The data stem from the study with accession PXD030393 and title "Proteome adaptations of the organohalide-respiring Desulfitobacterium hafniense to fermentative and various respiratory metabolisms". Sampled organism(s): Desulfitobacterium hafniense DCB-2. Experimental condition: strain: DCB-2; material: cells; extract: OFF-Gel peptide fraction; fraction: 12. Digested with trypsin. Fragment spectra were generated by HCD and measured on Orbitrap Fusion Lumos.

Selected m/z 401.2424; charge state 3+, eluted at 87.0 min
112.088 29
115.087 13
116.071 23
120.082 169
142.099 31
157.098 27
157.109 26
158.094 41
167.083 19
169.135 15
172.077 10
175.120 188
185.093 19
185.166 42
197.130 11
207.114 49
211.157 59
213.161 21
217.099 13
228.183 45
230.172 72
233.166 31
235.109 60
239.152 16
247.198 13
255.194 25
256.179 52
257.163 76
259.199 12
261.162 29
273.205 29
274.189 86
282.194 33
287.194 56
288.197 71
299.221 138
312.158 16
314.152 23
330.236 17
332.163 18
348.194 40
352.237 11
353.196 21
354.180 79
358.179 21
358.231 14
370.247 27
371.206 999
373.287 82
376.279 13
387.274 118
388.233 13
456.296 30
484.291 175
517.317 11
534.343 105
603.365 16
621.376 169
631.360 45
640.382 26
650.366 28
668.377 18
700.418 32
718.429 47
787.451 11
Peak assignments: 175.120 [y1]; 274.189 [y2]; 387.274 [y3]; 534.343 [y4]; 621.376 [y5]; 718.429 [y6]; 256.179 [b2]; 371.206 [b3]; 484.291 [b4]; 668.377 [b6]; 157.109 [y1-H2O]; 158.094 [y1-NH3]; 257.163 [y2-NH3]; 370.247 [y3-NH3]; 517.317 [y4-NH3]; 603.365 [y5-H2O]; 700.418 [y6-H2O]; 239.152 [b2-NH3]; 353.196 [b3-H2O]; 354.180 [b3-NH3]; 650.366 [b6-H2O]; 228.183 [a2]; 456.296 [a4]; 640.382 [a6]; 157.098 [internal PS-CO]; 167.083 [internal PS-H2O]; 185.093 [internal PS]; 185.166 [internal LV-CO]; 207.114 [internal SF-CO]; 213.161 [internal LV]; 217.099 [internal SF-H2O]; 233.166 [internal FL-CO]; 235.109 [internal SF]; 261.162 [internal FL]; 314.152 [internal PSF-H2O]; 332.163 [internal PSF]; 348.194 [internal SFL]; 112.088 [imm R-NH3]; 120.082 [imm F]
Match: RVDIPSFLVR
Est. probability: 0.99
Theoretical neutral mass: 1200.6979 Da
Precursor mass error: +6.2 ppm
Bond coverage: 8 of 9